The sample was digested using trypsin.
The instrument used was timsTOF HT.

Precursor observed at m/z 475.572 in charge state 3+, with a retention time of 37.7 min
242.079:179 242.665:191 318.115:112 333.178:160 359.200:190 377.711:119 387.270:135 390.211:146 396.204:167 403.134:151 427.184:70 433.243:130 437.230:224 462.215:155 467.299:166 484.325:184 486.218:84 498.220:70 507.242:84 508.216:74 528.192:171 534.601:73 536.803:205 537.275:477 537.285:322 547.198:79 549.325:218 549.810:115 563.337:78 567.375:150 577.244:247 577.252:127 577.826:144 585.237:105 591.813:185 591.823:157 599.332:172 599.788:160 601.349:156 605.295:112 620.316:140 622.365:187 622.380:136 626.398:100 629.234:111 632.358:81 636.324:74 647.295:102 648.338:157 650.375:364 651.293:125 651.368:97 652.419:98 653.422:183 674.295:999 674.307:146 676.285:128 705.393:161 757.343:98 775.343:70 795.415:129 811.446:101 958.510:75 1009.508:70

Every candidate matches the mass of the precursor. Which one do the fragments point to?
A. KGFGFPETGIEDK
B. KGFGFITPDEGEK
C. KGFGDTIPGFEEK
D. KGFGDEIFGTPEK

The answer is B.

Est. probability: 0.99
Ion assignments:
ion	m/z
y3	333.178
y4	462.215
y5	577.244
y6	674.295
y7	775.343
b4	390.211
b5	537.285
b6	650.375
y7-H2O	757.343
b6-H2O	632.358
a6	622.365
int. PDEGE	528.192